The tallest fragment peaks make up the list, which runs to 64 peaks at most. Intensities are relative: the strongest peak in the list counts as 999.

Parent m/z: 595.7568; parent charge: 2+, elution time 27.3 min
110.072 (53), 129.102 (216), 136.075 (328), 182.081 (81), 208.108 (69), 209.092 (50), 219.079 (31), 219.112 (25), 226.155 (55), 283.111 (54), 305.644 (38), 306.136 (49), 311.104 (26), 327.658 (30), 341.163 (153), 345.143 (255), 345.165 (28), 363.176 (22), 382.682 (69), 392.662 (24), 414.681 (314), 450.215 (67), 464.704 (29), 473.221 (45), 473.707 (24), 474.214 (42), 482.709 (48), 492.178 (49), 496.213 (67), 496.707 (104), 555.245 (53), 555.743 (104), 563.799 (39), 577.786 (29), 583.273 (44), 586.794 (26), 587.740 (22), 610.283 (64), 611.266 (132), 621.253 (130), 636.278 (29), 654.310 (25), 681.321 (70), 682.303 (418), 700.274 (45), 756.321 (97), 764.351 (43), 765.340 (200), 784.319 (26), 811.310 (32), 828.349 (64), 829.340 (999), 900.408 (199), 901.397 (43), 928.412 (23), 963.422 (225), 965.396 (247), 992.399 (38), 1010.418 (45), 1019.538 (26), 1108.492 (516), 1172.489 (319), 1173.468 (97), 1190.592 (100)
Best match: QPHQHAM[Oxidation]YY, 0.99
Modifications: oxidation on M7 | Chemical formula: C53H71N15O15S | Theoretical neutral mass: 1189.4975 Da | Mass error: +1.3 ppm | Intensity explained: 57% | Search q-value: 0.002 | Protein: Insulin-degrading enzyme (IDE, P14735) | Location: 677-685 | Residues the ladder does not order: Q1-P2, H5-A6
Peak assignments:
110.072 53 immonium H
129.102 216 unassigned
136.075 328 immonium Y
182.081 81 y1
208.108 69 b2-18
209.092 50 b2-17
219.079 31 int(AM[Oxidation])
219.112 25 unassigned
226.155 55 unassigned
283.111 54 int(M[Oxidation]Y-28)
305.644 38 b5-18^2+
306.136 49 b5-17^2+
311.104 26 int(M[Oxidation]Y)
327.658 30 unassigned
341.163 153 b6-18^2+
345.143 255 y2
345.165 28 b3-18
363.176 22 b3
382.682 69 unassigned
392.662 24 unassigned
414.681 314 b7-18^2+
450.215 67 unassigned
464.704 29 unassigned
473.221 45 b4-18
473.707 24 unassigned
474.214 42 b4-17
482.709 48 unassigned
492.178 49 y3
496.213 67 b8-18^2+
496.707 104 b8-17^2+
555.245 53 unassigned
555.743 104 unassigned
563.799 39 unassigned
577.786 29 unassigned
583.273 44 unassigned
586.794 26 unassigned
587.740 22 unassigned
610.283 64 b5-18
611.266 132 b5-17
621.253 130 unassigned
636.278 29 y5-64
654.310 25 unassigned
681.321 70 b6-18
682.303 418 b6-17
700.274 45 y5
756.321 97 unassigned
764.351 43 unassigned
765.340 200 unassigned
784.319 26 unassigned
811.310 32 y6-17
828.349 64 unassigned
829.340 999 b7-17
900.408 199 unassigned
901.397 43 y7-64
928.412 23 unassigned
963.422 225 unassigned
965.396 247 y7
992.399 38 b8-17
1010.418 45 unassigned
1019.538 26 unassigned
1108.492 516 unassigned
1172.489 319 unassigned
1173.468 97 unassigned
1190.592 100 unassigned

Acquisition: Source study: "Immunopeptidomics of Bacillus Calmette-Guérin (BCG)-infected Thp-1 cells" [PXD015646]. The sample: organism: Homo sapiens infected with Mycobacterium bovis BCG; strain: THP-1; material: macrophage-like cells (PMA-differentiated); treatment: infection with BCG-GFP; extract: HLA class I-bound peptides (W6/32 immunoprecipitation); fraction: pooled even HPLC fractions. Protease digestion: not performed. The instrument was Orbitrap Fusion Lumos.